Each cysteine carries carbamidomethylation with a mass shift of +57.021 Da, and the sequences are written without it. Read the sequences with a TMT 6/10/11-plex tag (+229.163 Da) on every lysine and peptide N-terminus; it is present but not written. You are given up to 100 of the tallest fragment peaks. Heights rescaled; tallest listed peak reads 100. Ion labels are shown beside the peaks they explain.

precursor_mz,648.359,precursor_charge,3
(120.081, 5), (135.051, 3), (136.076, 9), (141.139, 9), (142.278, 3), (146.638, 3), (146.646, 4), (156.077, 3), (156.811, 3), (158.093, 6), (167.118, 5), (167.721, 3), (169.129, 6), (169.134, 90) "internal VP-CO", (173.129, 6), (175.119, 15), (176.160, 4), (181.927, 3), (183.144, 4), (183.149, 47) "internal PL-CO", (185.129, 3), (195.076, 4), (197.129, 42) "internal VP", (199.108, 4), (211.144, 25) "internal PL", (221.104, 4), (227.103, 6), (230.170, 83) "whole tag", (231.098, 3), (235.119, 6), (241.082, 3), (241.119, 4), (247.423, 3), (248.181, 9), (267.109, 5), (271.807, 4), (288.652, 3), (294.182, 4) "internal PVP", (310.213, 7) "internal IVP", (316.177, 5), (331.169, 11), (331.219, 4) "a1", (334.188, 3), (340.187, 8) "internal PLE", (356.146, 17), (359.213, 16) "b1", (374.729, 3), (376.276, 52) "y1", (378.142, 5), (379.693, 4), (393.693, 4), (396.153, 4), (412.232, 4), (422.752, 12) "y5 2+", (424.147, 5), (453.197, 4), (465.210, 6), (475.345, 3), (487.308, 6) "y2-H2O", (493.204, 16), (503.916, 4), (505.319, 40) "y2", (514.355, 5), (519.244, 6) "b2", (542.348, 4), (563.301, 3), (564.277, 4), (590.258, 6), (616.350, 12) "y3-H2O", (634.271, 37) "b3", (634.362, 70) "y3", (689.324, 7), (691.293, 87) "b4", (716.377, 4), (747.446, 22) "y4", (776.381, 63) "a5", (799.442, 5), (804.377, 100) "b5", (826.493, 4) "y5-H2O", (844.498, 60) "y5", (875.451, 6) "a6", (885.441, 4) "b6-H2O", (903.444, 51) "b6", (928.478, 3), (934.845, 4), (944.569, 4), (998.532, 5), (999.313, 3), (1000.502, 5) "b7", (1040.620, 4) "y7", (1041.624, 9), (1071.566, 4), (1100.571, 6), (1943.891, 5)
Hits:
1. ECDGIVPVPLEEK (99%)
Mods: only the fixed ones
Formula: C80[13C]8H145N17[15N]2O27S
Cleavages seen: 12 of 12
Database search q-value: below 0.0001
Neutral mass: 1942.055 Da

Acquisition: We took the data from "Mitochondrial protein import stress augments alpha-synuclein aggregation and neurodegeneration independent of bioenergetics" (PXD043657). Organism of origin: Mus musculus. Protease used: trypsin. Instrument of acquisition: Orbitrap Fusion Lumos.